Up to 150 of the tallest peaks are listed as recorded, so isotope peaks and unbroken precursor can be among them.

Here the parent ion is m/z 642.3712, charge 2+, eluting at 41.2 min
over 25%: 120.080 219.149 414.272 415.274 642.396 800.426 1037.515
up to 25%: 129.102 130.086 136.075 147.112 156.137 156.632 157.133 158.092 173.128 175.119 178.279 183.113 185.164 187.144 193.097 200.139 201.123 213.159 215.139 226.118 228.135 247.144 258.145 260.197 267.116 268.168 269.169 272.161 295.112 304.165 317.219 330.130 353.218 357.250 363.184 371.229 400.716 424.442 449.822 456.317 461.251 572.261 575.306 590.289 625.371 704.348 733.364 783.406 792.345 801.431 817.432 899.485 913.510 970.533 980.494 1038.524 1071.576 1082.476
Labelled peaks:
mz,ion
800.426,y7
1071.576,y10
185.164,a2
801.431,y7 iso1
175.119,y1
371.229,b4
213.159,b2
970.533,y9
272.161,int LTG
353.218,b4-H2O
400.716,y7^2
461.251,y4
783.406,y7-NH3
913.510,y8
590.289,y5
158.092,y1-NH3
Leading candidate: VLTGIPLETGQR
Match confidence: 99%
PTMs: none
Molecular formula: C56H98N16O18
Monoisotopic mass: 1282.7245 Da
Intensity explained: 31%
Cleavages seen: 7 of 11
Observed mass: 1282.728 Da
Stretches of unproven order: V1-L2, P6-L7, T9-Q11
Likely co-fragmented peptide: FVGYLEEEAVK (2+, m/z 642.33): y1 147.112, b2 247.144, b3 304.165, y3 317.219, y5 575.306, y6 704.348, y7 817.432, y8 980.494, y9 1037.515

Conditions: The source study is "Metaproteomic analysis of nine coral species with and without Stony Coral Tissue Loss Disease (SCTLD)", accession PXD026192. Sample conditions: organism: Pseudodiploria strigosa; material: coral nubbin (tissue with skeleton). Enzyme: trypsin. Instrument = Orbitrap Fusion Lumos.